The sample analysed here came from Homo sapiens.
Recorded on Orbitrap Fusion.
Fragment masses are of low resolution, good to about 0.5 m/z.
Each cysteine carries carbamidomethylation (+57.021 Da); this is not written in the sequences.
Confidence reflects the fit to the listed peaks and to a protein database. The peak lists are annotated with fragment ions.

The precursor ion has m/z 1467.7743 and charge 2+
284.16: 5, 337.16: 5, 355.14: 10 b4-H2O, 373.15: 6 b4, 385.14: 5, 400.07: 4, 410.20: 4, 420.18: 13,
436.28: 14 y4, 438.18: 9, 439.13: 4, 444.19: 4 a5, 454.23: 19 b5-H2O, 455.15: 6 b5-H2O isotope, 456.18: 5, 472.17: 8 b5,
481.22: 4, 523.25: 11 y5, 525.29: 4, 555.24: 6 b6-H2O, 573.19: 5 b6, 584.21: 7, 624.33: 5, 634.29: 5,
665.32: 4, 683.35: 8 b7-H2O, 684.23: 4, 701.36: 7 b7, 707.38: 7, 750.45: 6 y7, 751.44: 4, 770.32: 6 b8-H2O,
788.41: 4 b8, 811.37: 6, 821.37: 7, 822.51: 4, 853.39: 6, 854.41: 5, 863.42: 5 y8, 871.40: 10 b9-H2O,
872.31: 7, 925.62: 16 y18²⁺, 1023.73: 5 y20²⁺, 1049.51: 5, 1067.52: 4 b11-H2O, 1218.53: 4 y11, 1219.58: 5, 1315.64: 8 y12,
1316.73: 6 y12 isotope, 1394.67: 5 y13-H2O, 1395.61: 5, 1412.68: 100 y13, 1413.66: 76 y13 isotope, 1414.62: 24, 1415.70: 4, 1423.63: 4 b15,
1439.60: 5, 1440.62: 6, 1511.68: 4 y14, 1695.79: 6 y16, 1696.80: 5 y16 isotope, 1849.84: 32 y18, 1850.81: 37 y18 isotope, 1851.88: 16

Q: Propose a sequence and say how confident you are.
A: AVTTVTQSTPVPGPSVPPPEELQVSPGPR[Label:13C(6)15N(4)], 0.99